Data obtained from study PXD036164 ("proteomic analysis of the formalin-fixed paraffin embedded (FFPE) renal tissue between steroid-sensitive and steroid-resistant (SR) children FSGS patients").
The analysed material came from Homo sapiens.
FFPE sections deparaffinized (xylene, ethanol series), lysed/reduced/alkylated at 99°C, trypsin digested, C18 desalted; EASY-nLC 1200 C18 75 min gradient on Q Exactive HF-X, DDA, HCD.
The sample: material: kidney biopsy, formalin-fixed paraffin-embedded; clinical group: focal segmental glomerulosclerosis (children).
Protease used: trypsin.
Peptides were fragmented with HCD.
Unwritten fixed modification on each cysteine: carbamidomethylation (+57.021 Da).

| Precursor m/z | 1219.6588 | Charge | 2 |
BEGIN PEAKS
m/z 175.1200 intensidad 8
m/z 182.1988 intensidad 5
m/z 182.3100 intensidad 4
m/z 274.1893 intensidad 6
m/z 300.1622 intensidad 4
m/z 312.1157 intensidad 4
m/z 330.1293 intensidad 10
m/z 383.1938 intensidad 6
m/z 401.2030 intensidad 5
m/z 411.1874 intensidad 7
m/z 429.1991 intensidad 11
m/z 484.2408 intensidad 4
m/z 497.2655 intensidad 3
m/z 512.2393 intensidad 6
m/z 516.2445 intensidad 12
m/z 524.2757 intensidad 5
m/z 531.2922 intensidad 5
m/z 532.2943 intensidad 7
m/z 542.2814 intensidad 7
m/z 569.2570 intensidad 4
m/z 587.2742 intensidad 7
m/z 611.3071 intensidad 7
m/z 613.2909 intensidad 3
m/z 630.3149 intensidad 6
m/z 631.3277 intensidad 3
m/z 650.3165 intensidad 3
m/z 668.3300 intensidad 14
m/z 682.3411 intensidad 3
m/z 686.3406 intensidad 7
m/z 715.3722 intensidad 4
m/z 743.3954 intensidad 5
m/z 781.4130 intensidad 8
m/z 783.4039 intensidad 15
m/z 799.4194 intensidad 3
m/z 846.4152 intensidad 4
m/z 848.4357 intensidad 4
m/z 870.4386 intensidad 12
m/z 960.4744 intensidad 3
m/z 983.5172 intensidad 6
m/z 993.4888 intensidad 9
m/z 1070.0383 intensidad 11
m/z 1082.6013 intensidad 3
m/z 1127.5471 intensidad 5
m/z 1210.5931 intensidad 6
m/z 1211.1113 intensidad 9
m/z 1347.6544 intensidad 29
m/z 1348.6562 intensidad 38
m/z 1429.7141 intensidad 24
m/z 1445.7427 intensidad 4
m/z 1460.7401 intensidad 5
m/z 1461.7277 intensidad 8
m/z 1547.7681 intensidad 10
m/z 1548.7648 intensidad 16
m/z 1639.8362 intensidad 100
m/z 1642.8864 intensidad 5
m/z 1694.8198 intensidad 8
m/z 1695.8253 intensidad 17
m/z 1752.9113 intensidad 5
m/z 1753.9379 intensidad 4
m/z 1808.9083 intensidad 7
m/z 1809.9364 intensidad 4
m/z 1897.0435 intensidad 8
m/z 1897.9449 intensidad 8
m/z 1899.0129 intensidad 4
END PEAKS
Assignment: EEAVLGSIPLPSYVISPVAPEDR (prob. 0.99)
Modified residues: none | Formula: C110H176N26O36 | Theoretical neutral mass: 2437.2741 Da | Share of listed intensity explained: 34% | Protein: Pleckstrin homology domain-containing family A member 7 (PLEKHA7, Q6IQ23) | Observed mass: 2437.303 Da
Fragment annotation: 175.1200 is y1; 516.2445 is y4; 587.2742 is y5; 783.4039 is y7; 870.4386 is y8; 983.5172 is y9; 1082.6013 is y10; 1429.7141 is y13; 715.3722 is y13 2+; 1897.0435 is y18; 330.1293 is b3; 429.1991 is b4; 542.2814 is b5; 686.3406 is b7; 799.4194 is b8; 1752.9113 is b17; 569.2570 is y5-H2O; 312.1157 is b3-H2O; 411.1874 is b4-H2O; 524.2757 is b5-H2O; 668.3300 is b7-H2O; 781.4130 is b8-H2O; 401.2030 is a4; 1211.1113 is parent-NH3 2+